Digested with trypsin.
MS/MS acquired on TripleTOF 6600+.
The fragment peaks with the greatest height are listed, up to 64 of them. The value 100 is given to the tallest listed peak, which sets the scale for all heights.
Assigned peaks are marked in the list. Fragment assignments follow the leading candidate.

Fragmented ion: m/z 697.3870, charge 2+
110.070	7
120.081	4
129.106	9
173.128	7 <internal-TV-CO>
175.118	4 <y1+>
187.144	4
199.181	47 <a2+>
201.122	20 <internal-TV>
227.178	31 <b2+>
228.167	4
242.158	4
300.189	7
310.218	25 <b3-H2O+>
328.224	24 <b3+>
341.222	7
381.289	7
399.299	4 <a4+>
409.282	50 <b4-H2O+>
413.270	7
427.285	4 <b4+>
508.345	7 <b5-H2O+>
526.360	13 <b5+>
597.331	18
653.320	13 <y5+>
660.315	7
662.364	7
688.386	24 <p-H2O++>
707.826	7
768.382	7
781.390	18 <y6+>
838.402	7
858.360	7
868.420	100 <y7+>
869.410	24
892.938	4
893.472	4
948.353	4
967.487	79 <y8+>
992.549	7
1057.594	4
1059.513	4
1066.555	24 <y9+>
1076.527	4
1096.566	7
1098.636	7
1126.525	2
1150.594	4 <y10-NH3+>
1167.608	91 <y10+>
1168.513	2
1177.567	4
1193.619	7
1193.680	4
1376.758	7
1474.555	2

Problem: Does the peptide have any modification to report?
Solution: The answer is no.

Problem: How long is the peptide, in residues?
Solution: Residues: 12.

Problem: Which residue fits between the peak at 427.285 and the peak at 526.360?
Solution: The distance between the peaks is 99.075, which fits the residue mass of valine (V), 99.068.

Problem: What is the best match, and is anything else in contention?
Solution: ILTVVSQSDLYR 99%

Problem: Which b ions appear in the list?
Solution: b2, b3, b4 and b5.

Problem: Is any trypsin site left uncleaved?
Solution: It has none.

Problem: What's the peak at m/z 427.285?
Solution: It is b4+ at m/z 427.285: the first 4 residues (ILTV), charge 1+.

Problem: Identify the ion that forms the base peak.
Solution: The annotation at m/z 868.420 is y7+, which stands for the last 7 residues (SQSDLYR), charge 1+.